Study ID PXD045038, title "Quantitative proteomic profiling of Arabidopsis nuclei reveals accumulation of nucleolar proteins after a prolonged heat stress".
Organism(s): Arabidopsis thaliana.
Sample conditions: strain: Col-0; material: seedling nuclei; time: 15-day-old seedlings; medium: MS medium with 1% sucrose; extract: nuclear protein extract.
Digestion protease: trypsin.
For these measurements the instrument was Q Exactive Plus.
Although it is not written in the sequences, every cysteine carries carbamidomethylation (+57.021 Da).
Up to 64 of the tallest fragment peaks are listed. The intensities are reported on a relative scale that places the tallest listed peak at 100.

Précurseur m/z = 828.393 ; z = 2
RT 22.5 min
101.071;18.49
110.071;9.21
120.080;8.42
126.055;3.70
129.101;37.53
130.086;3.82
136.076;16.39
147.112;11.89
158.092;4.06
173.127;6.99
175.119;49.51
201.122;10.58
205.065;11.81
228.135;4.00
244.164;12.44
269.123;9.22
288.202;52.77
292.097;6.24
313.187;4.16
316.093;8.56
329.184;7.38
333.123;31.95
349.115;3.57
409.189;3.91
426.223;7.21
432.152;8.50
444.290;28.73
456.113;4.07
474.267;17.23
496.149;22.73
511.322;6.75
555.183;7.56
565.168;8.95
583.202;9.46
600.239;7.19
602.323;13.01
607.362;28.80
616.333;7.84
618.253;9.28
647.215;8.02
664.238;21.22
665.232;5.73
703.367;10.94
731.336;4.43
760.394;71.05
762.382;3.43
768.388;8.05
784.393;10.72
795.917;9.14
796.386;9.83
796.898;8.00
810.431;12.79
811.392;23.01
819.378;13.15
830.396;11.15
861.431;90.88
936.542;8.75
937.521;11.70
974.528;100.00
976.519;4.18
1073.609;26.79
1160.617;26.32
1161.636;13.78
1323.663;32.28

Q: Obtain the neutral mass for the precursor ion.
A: Take the m/z, subtract 1.00728, multiply what remains by 2, and you get 1654.771 Da.

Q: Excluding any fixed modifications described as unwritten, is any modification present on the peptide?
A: Yes. Reportable: oxidation on M1 and dioxidation on M4.

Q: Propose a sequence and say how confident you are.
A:
1) M[Oxidation]GQM[Dioxidation]SVLTGTQGEIR	90%

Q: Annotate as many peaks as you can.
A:
101.071 → imm Q
158.092 → y1-NH3
175.119 → y1
205.065 → b2
269.123 → b3-CH4SO
288.202 → y2
292.097 → int(QM[Dioxidation])
316.093 → b3-NH3
333.123 → b3
349.115 → int(GQM[Dioxidation])
432.152 → b4-CH4SO
474.267 → y4
496.149 → b4
565.168 → b5-H2O
602.323 → y5
618.253 → b6-CH4SO
664.238 → b6-H2O
665.232 → b6-NH3
703.367 → y6
731.336 → b7-CH4SO
760.394 → y7
796.386 → parent-CH4SO++
819.378 → parent-H2O++
861.431 → y8
974.528 → y9
1073.609 → y10
1160.617 → y11
1323.663 → y12